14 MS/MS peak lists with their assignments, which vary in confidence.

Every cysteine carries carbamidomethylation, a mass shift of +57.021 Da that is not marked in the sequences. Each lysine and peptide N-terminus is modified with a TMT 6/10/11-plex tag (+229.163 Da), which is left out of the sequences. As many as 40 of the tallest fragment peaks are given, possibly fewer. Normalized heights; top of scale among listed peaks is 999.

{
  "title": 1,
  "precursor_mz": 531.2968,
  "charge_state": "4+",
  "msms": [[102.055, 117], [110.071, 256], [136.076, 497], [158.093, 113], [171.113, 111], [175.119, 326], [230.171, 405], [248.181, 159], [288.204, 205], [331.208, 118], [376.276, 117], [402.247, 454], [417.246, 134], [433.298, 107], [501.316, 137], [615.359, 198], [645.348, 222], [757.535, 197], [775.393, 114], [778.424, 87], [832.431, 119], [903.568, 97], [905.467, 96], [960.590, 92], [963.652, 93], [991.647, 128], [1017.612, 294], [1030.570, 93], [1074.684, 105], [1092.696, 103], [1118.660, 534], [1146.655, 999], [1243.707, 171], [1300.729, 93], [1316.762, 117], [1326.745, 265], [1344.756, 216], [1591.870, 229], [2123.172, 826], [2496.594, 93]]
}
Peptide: TKSQGGEPTYNVAVGR
Match probability: 0.99
Theoretical neutral mass: 2121.1584 Da
Bonds covered: 11 of 15
Source protein: Profilin-2 (PFN2, P35080)
Position in protein: 90-105
Explained peaks: 175.119 [y1] | 331.208 [y3] | 402.247 [y4] | 501.316 [y5] | 615.359 [y6] | 778.424 [y7] | 903.568 [b4] | 960.590 [b5] | 1017.612 [b6] | 1146.655 [b7] | 1243.707 [b8] | 1344.756 [b9] | 158.093 [y1-17] | 1326.745 [b9-18] | 1118.660 [a7] | 1316.762 [a9] | 171.113 [internal-VA] | 102.055 [Imm-E] | 136.076 [Imm-Y] | 230.171 [whole tag]

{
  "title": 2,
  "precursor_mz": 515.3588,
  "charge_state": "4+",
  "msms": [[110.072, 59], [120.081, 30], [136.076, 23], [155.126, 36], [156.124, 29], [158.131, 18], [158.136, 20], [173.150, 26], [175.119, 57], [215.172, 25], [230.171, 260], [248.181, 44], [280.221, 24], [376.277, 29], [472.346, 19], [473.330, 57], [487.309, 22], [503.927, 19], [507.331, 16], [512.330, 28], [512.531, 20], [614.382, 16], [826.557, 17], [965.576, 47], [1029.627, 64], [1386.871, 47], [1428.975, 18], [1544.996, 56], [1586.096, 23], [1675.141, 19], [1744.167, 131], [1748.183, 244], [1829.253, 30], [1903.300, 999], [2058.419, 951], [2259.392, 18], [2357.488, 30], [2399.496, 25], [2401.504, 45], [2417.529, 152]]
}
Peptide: KAKAAAKPK
Match probability: 0.90
Theoretical neutral mass: 2057.4063 Da
Bonds covered: 2 of 8
Source protein: Histone H1.5 (H1-5, P16401)
Position in protein: 176-184
Explained peaks: 376.277 [y1] | 473.330 [y2] | 1586.096 [b7] | 2058.419 [p] | 230.171 [whole tag]

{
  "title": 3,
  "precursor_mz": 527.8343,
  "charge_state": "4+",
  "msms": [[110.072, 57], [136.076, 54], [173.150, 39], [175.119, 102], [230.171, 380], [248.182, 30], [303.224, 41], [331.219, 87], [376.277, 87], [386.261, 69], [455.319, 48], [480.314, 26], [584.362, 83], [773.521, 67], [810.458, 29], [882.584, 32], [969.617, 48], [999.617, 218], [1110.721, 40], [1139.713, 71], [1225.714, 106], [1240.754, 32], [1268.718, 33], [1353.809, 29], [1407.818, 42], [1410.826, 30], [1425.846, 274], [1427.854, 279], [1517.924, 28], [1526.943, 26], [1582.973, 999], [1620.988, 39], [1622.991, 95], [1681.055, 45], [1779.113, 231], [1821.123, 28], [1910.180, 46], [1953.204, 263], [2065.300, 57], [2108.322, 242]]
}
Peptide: TPPKSPATPKQLR
Match probability: 0.90
Theoretical neutral mass: 2107.3086 Da
Bonds covered: 7 of 12
Source protein: Microtubule-associated protein 2 (MAP2, P11137)
Position in protein: 1649-1661
Explained peaks: 175.119 [y1] | 773.521 [y4] | 1139.713 [y8] | 1681.055 [y11] | 331.219 [b1] | 882.584 [b4] | 969.617 [b5] | 1821.123 [b11] | 303.224 [a1] | 2108.322 [p] | 230.171 [whole tag]

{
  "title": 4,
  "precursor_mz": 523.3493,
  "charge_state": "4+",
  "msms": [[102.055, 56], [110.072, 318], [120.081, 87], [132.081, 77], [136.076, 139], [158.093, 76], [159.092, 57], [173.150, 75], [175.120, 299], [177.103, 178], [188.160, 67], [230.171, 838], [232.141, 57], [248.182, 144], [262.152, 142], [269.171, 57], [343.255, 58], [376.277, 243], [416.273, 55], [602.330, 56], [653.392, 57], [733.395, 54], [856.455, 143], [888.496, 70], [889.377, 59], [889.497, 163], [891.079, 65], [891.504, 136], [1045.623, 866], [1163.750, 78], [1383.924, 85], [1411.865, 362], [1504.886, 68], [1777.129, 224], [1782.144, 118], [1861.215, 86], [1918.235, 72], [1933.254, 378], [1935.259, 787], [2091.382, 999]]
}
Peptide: SVLEQTKLKK
Match probability: 0.60
Alternative assignments: anything else (0.40)
Explained peaks: 376.277 [y1] | 416.273 [b2] | 102.055 [Imm-E] | 230.171 [whole tag]

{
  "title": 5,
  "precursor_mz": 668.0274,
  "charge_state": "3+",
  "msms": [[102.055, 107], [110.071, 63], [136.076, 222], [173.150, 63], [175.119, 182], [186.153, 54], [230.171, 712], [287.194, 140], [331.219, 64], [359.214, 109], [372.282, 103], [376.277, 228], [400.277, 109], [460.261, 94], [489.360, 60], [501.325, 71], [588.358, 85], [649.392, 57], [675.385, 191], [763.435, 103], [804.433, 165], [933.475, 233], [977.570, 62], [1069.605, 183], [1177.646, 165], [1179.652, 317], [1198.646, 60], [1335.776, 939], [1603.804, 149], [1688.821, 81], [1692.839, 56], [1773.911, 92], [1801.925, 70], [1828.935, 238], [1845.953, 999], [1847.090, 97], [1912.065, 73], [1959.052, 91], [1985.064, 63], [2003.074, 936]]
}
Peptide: GITSSEEYTLCKR
Match probability: 0.99
Theoretical neutral mass: 2001.0607 Da
Bonds covered: 8 of 12
Source protein: Probable helicase with zinc finger domain (HELZ, P42694)
Position in protein: 174-186
Explained peaks: 175.119 [y1] | 1069.605 [y6] | 1198.646 [y7] | 287.194 [b1] | 400.277 [b2] | 501.325 [b3] | 588.358 [b4] | 675.385 [b5] | 804.433 [b6] | 933.475 [b7] | 372.282 [a2] | 102.055 [Imm-E] | 136.076 [Imm-Y] | 230.171 [whole tag]

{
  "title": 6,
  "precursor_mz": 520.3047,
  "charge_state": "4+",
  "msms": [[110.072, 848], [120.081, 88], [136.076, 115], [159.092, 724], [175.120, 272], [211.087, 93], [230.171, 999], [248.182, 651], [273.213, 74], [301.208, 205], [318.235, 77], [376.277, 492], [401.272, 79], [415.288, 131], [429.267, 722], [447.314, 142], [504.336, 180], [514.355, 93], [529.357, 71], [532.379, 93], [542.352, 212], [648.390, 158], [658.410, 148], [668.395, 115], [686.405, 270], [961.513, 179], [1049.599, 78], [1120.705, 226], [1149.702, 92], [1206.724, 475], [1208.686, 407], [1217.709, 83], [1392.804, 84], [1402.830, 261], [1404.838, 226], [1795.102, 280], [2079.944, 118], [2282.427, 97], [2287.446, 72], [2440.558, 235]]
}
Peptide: AQLGSWGKGSSGGAK
Match probability: 0.99
Theoretical neutral mass: 2077.1889 Da
Bonds covered: 10 of 14
Source protein: Eukaryotic translation initiation factor 4 gamma 3 (EIF4G3, O43432)
Position in protein: 1070-1084
Explained peaks: 376.277 [y1] | 447.314 [y2] | 504.336 [y3] | 648.390 [y5] | 1149.702 [y8] | 1206.724 [y9] | 1392.804 [y10] | 301.208 [b1] | 429.267 [b2] | 542.352 [b3] | 686.405 [b5] | 668.395 [b5-18] | 273.213 [a1] | 401.272 [a2] | 514.355 [a3] | 658.410 [a5] | 415.288 [internal-GK] | 159.092 [Imm-W] | 230.171 [whole tag]

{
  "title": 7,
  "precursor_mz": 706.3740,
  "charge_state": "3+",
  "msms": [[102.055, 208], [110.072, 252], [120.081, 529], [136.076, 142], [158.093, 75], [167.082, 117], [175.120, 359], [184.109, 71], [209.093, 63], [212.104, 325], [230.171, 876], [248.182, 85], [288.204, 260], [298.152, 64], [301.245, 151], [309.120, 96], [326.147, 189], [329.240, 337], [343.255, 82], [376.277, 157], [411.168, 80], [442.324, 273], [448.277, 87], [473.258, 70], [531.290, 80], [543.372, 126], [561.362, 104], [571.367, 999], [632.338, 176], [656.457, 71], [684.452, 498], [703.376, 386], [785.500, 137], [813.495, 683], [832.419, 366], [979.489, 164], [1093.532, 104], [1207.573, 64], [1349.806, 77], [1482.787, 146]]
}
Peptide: VLELEPNNFEATNELR
Match probability: 0.99
Theoretical neutral mass: 2116.1003 Da
Bonds covered: 14 of 15
Source protein: RNA polymerase II-associated protein 3 (RPAP3, Q9H6T3)
Position in protein: 227-242
Explained peaks: 175.120 [y1] | 288.204 [y2] | 531.290 [y4] | 632.338 [y5] | 703.376 [y6] | 832.419 [y7] | 979.489 [y8] | 1093.532 [y9] | 1207.573 [y10] | 329.240 [b1] | 442.324 [b2] | 571.367 [b3] | 684.452 [b4] | 813.495 [b5] | 158.093 [y1-17] | 301.245 [a1] | 543.372 [a3] | 656.457 [a4] | 785.500 [a5] | 184.109 [internal-PN-28] | 212.104 [internal-PN] | 326.147 [internal-PNN] | 102.055 [Imm-E] | 120.081 [Imm-F] | 230.171 [whole tag]

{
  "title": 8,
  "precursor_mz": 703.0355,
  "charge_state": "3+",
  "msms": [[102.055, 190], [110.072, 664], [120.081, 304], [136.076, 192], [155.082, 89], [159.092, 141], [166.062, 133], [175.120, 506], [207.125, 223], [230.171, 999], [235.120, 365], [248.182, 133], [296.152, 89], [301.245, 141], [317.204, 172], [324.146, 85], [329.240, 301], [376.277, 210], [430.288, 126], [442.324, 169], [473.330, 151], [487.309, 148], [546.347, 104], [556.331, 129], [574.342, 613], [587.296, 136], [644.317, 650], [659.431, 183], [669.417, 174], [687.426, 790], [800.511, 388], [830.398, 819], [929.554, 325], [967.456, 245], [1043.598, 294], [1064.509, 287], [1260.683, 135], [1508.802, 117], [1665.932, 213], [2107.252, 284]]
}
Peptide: SIGSLLENPHWGPWER
Match probability: 0.99
Theoretical neutral mass: 2106.0850 Da
Bonds covered: 13 of 15
Source protein: Transcription factor 20 (TCF20, Q9UGU0)
Position in protein: 807-822
Explained peaks: 175.120 [y1] | 587.296 [y4] | 644.317 [y5] | 830.398 [y6] | 967.456 [y7] | 1064.509 [y8] | 317.204 [b1] | 430.288 [b2] | 487.309 [b3] | 574.342 [b4] | 687.426 [b5] | 800.511 [b6] | 929.554 [b7] | 1043.598 [b8] | 556.331 [b4-18] | 669.417 [b5-18] | 1260.683 [b10-17] | 546.347 [a4] | 659.431 [a5] | 155.082 [internal-GP] | 207.125 [internal-PH-28] | 235.120 [internal-PH] | 296.152 [internal-HW-28] | 324.146 [internal-HW] | 102.055 [Imm-E] | 110.072 [Imm-H] | 159.092 [Imm-W] | 230.171 [whole tag]

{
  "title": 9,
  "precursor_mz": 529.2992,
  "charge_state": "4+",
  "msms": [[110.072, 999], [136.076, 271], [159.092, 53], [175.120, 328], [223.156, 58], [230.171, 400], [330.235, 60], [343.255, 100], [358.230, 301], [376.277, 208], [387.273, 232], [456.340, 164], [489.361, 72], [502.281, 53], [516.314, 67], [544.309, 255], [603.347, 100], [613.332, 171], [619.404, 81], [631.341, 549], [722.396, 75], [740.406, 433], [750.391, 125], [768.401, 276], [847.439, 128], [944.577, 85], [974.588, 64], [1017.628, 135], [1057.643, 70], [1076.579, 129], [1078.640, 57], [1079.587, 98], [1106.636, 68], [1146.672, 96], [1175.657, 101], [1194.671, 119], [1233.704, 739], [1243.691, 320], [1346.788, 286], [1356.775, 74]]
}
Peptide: QWSHISESAKDLVR
Match probability: 0.99
Theoretical neutral mass: 2113.1686 Da
Bonds covered: 9 of 13
Source protein: Peripheral plasma membrane protein CASK (CASK, O14936)
Position in protein: 241-254
Explained peaks: 175.120 [y1] | 387.273 [y3] | 1017.628 [y7] | 1146.672 [y8] | 1233.704 [y9] | 1346.788 [y10] | 358.230 [b1] | 544.309 [b2] | 631.341 [b3] | 768.401 [b4] | 613.332 [b3-18] | 750.391 [b4-18] | 330.235 [a1] | 516.314 [a2] | 603.347 [a3] | 740.406 [a4] | 110.072 [Imm-H] | 159.092 [Imm-W] | 230.171 [whole tag]

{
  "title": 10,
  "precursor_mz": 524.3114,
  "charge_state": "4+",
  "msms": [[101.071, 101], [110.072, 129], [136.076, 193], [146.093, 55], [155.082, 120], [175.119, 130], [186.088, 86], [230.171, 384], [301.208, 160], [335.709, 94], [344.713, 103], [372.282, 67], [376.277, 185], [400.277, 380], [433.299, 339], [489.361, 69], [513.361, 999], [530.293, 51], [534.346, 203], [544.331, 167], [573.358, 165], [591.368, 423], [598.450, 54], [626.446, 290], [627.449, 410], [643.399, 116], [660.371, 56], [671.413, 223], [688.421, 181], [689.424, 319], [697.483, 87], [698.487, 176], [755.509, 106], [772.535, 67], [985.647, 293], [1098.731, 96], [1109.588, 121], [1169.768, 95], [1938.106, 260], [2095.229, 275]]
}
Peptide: LLKGDLAYNYRGPR
Match probability: 0.90
Theoretical neutral mass: 2093.2151 Da
Bonds covered: 4 of 13
Source protein: Protein disulfide-isomerase TMX3 (TMX3, Q96JJ7)
Position in protein: 104-117
Explained peaks: 175.119 [y1] | 1109.588 [y9] | 985.647 [b5] | 1098.731 [b6] | 1169.768 [b7] | 136.076 [Imm-Y] | 230.171 [whole tag]

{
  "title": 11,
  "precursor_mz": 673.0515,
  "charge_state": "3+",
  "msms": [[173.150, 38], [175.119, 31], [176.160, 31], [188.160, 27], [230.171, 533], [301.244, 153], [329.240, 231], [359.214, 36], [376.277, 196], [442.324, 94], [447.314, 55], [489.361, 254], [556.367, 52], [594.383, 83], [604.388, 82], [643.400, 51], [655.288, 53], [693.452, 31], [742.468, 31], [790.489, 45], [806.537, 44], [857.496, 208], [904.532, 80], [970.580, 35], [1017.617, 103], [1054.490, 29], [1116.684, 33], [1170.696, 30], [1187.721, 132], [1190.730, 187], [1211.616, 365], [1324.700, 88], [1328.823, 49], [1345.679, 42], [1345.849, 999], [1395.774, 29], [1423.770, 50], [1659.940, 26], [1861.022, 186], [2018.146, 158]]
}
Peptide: EYKCGDLVFAK
Match probability: 0.99
Theoretical neutral mass: 2016.1323 Da
Bonds covered: 6 of 10
Source protein: Hepatoma-derived growth factor (HDGF, P51858)
Position in protein: 9-19
Explained peaks: 376.277 [y1] | 447.314 [y2] | 594.383 [y3] | 693.452 [y4] | 806.537 [y5] | 359.214 [b1] | 1211.616 [b6] | 1324.700 [b7] | 1423.770 [b8] | 904.532 [y6-17] | 1395.774 [a8] | 230.171 [whole tag]

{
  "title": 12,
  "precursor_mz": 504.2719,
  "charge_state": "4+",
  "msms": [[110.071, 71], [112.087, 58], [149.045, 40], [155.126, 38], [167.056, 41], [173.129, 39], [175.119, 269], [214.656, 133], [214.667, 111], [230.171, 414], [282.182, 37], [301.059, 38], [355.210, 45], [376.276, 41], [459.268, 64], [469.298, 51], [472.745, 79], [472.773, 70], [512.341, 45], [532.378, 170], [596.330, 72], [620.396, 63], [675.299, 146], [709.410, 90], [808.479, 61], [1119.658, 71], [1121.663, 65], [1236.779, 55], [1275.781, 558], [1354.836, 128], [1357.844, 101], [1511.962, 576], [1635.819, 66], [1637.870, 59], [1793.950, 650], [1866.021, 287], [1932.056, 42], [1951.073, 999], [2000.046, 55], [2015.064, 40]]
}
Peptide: M(+15.99)CSDGEKAEKR
Match probability: 0.90
Theoretical neutral mass: 2013.0592 Da
Bonds covered: 4 of 10
Source protein: DNA repair protein complementing XP-C cells (XPC, Q01831)
Position in protein: 513-523
Explained peaks: 175.119 [y1] | 532.378 [y2] | 1275.781 [y7] | 1637.870 [y10] | 675.299 [b4-64] | 112.087 [Imm-R-17] | 230.171 [whole tag]

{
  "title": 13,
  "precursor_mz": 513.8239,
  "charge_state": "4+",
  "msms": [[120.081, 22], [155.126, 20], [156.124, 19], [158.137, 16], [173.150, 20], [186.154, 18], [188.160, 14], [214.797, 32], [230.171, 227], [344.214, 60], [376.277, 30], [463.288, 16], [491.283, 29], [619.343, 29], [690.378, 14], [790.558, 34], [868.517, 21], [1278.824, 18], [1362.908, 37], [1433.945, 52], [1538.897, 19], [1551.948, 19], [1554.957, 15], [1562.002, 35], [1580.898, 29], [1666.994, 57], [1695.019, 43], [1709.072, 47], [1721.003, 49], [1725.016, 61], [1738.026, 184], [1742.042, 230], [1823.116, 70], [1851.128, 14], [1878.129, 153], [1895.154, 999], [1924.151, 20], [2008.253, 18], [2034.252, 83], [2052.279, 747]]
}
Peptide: NFQANTKGKK
Match probability: 0.90
Theoretical neutral mass: 2051.2663 Da
Bonds covered: 6 of 9
Source protein: DnaJ homolog subfamily C member 8 (DNAJC8, O75937)
Position in protein: 225-234
Explained peaks: 376.277 [y1] | 790.558 [y3] | 1362.908 [y6] | 1433.945 [y7] | 1562.002 [y8] | 1709.072 [y9] | 344.214 [b1] | 491.283 [b2] | 619.343 [b3] | 690.378 [b4] | 463.288 [a2] | 2052.279 [p] | 120.081 [Imm-F] | 230.171 [whole tag]

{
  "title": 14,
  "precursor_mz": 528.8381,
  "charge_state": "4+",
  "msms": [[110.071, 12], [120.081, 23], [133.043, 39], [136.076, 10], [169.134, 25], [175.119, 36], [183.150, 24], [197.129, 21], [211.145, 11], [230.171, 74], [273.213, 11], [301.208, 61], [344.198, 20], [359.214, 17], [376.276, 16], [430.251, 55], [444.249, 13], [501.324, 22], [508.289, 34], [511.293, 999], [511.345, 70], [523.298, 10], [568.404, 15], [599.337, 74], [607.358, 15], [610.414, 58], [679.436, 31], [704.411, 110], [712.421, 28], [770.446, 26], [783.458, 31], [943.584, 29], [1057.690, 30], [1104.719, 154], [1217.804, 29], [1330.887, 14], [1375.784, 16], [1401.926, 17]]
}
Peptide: APGSGLALLPLKITFR
Match probability: 0.90
Theoretical neutral mass: 2111.3236 Da
Bonds covered: 5 of 15
Source protein: Epiplakin (EPPK1, P58107)
Position in protein: 221-236
Explained peaks: 175.119 [y1] | 301.208 [b1] | 599.337 [b5] | 712.421 [b6] | 783.458 [b7] | 273.213 [a1] | 120.081 [Imm-F] | 230.171 [whole tag]

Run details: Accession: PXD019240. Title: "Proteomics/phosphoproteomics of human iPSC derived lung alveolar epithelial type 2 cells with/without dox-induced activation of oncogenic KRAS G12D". The sample is from Homo sapiens. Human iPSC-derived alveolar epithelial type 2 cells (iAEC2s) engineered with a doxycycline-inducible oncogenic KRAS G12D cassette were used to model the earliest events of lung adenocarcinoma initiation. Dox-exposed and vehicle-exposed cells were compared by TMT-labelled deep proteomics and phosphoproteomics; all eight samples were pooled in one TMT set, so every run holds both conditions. Enzyme used for proteolysis: trypsin. The spectra were recorded on Q Exactive HF-X. Peaks come from MaxQuant's processed lists, in which most multiply charged fragments are given as 1+.